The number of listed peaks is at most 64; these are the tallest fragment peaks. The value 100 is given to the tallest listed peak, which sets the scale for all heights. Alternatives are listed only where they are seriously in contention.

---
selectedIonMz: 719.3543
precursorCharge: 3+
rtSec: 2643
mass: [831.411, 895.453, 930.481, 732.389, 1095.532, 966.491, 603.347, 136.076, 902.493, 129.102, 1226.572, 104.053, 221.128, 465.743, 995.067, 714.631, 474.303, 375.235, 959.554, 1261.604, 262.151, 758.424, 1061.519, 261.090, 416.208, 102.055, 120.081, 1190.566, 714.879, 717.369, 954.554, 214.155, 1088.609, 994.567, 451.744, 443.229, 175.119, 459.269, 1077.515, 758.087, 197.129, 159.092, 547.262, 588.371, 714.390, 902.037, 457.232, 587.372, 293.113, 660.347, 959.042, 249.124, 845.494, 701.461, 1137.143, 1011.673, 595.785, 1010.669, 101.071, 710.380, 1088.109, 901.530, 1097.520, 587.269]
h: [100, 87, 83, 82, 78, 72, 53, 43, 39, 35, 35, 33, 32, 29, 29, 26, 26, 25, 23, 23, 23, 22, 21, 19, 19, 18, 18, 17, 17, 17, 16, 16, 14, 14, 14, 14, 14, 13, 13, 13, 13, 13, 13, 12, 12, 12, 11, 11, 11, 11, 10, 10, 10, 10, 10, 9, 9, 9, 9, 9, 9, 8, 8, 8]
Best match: FRQDLGNVMEAYEEVLSR (0.99)
Chemical formula: C93H146N26O31S
Explained intensity: 66%
Bonds covered: 14 of 17
Protein match: Phosphoribosylaminoimidazole-succinocarboxamide synthase (purC, B2UP00)
Position in protein: 214-231
Interpreted peaks:
b(7) 831.411
y(7) 895.453
b(8) 930.481
y(6) 732.389
y(9) 1095.532
y(8) 966.491
y(5) 603.347
immonium Y 136.076
y(10) 1226.572
immonium M 104.053
b(8)^2 465.743
y(4) 474.303
y(3) 375.235
b(11) 1261.604
y(2) 262.151
b(9) 1061.519
internal ME 261.090
b(7)^2 416.208
immonium E 102.055
immonium F 120.081
b(10) 1190.566
b(6) 717.369
y(1) 175.119
y(9)-H2O 1077.515
b(4) 547.262
b(8)-NH3^2 457.232
internal YE 293.113
b(5) 660.347
b(10)^2 595.785
immonium Q 101.071
b(10)-NH3^2 587.269

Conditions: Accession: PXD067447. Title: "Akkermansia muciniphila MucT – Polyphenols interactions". The sample is from Akkermansia muciniphila ATCC BAA-835. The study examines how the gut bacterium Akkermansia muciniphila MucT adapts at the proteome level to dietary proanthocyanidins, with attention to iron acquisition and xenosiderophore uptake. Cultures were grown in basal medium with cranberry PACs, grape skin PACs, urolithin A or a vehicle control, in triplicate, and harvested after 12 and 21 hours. Sample conditions: strain: MucT (ATCC BAA-835); material: cells; medium: basal medium; treatment: vehicle control; time: 12 h. Digestion protease: trypsin. Note that the data were acquired on Orbitrap Exploris 480 with HCD fragmentation.